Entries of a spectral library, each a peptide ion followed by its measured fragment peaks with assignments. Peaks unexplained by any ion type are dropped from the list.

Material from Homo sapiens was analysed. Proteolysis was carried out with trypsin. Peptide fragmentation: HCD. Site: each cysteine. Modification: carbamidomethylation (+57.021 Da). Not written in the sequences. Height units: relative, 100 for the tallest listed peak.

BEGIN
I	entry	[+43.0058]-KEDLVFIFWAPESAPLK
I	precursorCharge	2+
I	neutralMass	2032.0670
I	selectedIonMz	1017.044
M/Z        Abund      label
================================
147.113    20         y1
159.092    5          imm W
169.097    4          int AP
183.150    18         int PL-CO
201.123    5          int DL-CO
211.144    8          int PL
227.103    17         int PE
229.119    8          int DL
247.145    6          int VF
260.198    4          y2
261.160    10         int FI
296.124    7          int PES-H2O
301.152    5          b2
314.137    8          int PES
328.188    6          int DLV
334.156    6          int FW
357.251    75         y3
358.162    20         int EDL
385.173    11         int APES
399.154    29         b3-NH3
405.192    6          int FWA
416.180    10         b3
428.291    18         y4
457.230    8          int EDLV
501.269    10         a4
515.320    22         y5
529.263    7          b4
741.416    100        y7
812.462    41         y8
871.449    7          b7-NH3
998.528    25         y9
1145.615   43         y10
1258.688   28         y11
1292.658   9          b10
1405.770   45         y12
END
Estimated confidence: very high

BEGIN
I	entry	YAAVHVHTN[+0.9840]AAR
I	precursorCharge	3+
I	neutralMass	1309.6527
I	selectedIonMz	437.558
M/Z        Abund      label
================================
136.075    100        imm Y
158.093    4          y1-NH3
175.119    21         y1
207.112    44         a2
209.139    17         int VH-CO
235.105    14         b2
237.134    26         int VH
239.114    3          int HT
306.145    3          b3
308.171    25         int AVH
312.166    6          b6-H2O++
317.192    47         y3
335.666    4          y6++
336.202    4          int VHV
376.194    3          y7-H2O++
379.206    11         int AAVH
385.201    4          y7++
407.238    7          int AVHV
432.220    22         y4
444.722    5          y8-H2O++
453.730    32         y8++
494.258    3          y9-H2O++
503.265    5          y9++
529.779    4          y10-H2O++
533.268    18         y5
538.781    14         y10++
565.298    3          y11-H2O++
574.303    18         y11++
641.341    3          b6
652.314    7          y6-H2O
670.325    53         y6
769.393    30         y7
906.455    7          y8
END
Estimated confidence: very high